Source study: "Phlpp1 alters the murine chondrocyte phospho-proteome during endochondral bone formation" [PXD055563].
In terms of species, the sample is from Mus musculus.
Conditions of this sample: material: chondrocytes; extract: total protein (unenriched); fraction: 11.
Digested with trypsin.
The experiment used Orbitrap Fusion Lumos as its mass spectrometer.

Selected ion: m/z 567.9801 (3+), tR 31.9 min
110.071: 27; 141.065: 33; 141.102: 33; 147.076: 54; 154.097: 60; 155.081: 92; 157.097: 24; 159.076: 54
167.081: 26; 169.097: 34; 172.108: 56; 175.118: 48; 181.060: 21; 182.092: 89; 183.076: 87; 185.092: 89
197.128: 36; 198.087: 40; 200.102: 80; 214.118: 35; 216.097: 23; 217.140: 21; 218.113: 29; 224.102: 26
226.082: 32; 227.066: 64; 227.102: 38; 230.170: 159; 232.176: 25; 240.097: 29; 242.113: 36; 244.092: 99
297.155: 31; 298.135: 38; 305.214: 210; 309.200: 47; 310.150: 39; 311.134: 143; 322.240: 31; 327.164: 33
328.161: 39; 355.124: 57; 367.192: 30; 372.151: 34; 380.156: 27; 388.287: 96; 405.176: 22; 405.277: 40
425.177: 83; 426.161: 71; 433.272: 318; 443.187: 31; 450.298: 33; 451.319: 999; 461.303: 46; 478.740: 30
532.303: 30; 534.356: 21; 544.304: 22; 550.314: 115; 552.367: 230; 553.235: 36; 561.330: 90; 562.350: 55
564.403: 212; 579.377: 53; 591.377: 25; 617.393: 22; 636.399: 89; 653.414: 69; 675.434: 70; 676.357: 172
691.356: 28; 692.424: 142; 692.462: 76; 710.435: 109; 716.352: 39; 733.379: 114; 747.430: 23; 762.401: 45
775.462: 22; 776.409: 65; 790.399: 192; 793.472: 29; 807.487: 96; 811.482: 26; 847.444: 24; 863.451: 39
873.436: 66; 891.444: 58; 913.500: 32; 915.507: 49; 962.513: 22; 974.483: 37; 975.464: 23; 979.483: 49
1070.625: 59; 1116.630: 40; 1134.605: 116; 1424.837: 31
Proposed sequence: [+304.2071]-QQDGGTTGTTK[+304.2071]
Conf.: secure, 99%
Lower-ranked matches: none close
Mods: a TMTpro tag on the N-terminus and a TMTpro tag on K11
Precursor error: -0.3 ppm
Intensity explained: 47%
Neutral mass: 1700.918 Da
Annotated peaks:
451.32 → y1+
433.27 → b1+
552.37 → y2+
305.21 → tag ion
790.40 → b5+
676.36 → b3+
692.42 → y4-H2O+
733.38 → b4+
710.44 → y4+
244.09 → int QD
561.33 → b2+
653.41 → y3+
873.44 → b6-H2O+
891.44 → b6+
159.08 → int GT
762.40 → a5+
198.09 → int GGT-H2O
405.28 → a1+
863.45 → a6+
716.35 → b4-NH3+
974.48 → b7-H2O+
141.07 → int GT-H2O
793.47 → y5-H2O+
811.48 → y5+
216.10 → int GGT
975.46 → b7-NH3+
544.30 → b2-NH3+
534.36 → y2-H2O+